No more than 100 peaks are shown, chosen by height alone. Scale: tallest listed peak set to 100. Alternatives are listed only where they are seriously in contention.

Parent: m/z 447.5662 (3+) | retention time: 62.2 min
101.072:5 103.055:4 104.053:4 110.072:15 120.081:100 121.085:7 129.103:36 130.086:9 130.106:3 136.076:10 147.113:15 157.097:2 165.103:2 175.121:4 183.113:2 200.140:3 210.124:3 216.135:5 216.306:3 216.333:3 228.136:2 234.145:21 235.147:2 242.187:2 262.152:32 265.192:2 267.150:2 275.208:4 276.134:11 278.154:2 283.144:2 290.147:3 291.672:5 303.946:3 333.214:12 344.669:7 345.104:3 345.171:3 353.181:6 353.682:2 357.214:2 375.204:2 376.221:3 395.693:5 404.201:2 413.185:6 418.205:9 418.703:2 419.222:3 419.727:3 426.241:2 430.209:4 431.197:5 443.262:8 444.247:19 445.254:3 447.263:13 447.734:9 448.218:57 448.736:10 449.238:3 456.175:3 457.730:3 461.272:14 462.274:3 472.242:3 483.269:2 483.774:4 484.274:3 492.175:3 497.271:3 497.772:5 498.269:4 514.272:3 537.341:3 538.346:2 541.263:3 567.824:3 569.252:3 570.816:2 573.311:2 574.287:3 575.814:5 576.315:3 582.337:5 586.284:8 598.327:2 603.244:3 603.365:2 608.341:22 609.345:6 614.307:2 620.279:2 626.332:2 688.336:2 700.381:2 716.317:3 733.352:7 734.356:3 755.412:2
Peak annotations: 147.113 -> y1; 234.145 -> y2; 333.214 -> y3; 461.272 -> y4; 608.341 -> y5; 755.412 -> y6; 614.307 -> y10^2; 242.187 -> b2; 357.214 -> b3; 472.242 -> b4; 586.284 -> b5; 733.352 -> b6; 129.103 -> y1-H2O; 130.086 -> y1-NH3; 216.135 -> y2-H2O; 443.262 -> y4-H2O; 444.247 -> y4-NH3; 569.252 -> b5-NH3; 200.140 -> internal-QV-CO; 228.136 -> internal-QV; 276.134 -> internal-FQ; 345.104 -> internal-DDN; 375.204 -> internal-FQV; 492.175 -> internal-DDNF; 101.072 -> imm Q; 120.081 -> imm F; 121.085 -> imm F isotope; 130.106 -> y1-H2O isotope; 235.147 -> y2 isotope; 445.254 -> y4-NH3 isotope; 462.274 -> y4 isotope; 609.345 -> y5 isotope; 734.356 -> b6 isotope
Rank 1: LKDDNFFQVSK (99%)
Precursor error: -0.3 ppm | Matched intensity: 51% | Cleavages seen: 10 of 10 | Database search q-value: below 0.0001 | Organism: Mus musculus | Neutral mass: 1339.677 Da

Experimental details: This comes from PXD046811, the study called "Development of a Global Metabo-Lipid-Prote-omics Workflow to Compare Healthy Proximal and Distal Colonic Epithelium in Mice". The specimen is from Mus musculus. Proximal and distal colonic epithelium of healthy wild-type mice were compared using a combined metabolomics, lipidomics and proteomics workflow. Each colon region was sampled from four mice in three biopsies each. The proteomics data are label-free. Sample details: genotype: wild type; health: healthy. Proteolysis was carried out with trypsin. Which instrument and fragmentation? Q Exactive HF-X and HCD.